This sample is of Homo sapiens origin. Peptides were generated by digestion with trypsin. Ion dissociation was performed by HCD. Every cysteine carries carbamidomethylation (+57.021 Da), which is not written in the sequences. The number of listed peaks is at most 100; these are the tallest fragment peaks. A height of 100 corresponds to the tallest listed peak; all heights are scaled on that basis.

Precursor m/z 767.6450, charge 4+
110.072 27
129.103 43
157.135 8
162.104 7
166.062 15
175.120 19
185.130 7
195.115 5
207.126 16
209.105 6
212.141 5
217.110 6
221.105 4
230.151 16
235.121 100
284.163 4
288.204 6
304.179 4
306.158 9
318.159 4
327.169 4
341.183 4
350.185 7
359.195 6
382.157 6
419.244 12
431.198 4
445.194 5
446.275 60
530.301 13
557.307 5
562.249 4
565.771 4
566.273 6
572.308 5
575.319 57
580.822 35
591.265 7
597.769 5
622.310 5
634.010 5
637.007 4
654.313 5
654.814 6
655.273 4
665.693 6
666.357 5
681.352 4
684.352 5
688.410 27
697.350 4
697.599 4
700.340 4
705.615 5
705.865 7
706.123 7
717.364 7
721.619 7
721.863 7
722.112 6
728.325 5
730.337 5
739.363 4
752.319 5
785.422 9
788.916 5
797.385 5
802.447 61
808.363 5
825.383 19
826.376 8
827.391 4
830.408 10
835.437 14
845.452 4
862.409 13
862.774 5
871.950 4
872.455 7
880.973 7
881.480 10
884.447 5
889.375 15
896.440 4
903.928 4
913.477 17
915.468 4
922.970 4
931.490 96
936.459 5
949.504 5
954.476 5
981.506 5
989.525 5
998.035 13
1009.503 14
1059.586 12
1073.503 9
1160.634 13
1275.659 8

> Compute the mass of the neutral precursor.
First m/z − 1.00728, then × 4: 3066.551 Da.

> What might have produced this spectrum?
  LAPHM[+15.9949]QNAGHPHALSTLDTKENLEGTLR (prob. 0.99)

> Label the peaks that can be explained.
110.072 [imm. H] | 157.135 [a2] | 175.120 [y1] | 185.130 [b2] | 207.126 [internal-PH-CO] | 209.105 [internal-HA] | 212.141 [internal-TK-H2O] | 230.151 [internal-TK] | 235.121 [internal-PH] | 288.204 [y2] | 306.158 [internal-APH] | 341.183 [internal-TKE-H2O] | 359.195 [internal-TKE] | 382.157 [internal-PHM[+15.9949]] | 419.244 [b4] | 446.275 [y4] | 530.301 [y9 2+] | 557.307 [y5-H2O] | 566.273 [b5] | 572.308 [y10-NH3 2+] | 575.319 [y5] | 580.822 [y10 2+] | 654.313 [b12 2+] | 654.814 [b12 2+ iso1] | 665.693 [y18 3+] | 688.410 [y6] | 697.350 [y25 4+] | 697.599 [y25 4+ iso1] | 721.619 [y26 4+] | 721.863 [y26 4+ iso1] | 722.112 [y26 4+ iso2] | 785.422 [y7-NH3] | 788.916 [y14 2+] | 802.447 [y7] | 845.452 [y15 2+] | 872.455 [y16-NH3 2+] | 880.973 [y16 2+] | 881.480 [y16 2+ iso1] | 913.477 [y8-H2O] | 931.490 [y8] | 949.504 [y17 2+] | 954.476 [b18 2+] | 989.525 [y18-NH3 2+] | 998.035 [y18 2+] | 1009.503 [b10-CH4SO] | 1059.586 [y9] | 1073.503 [b10] | 1160.634 [y10] | 1275.659 [y11]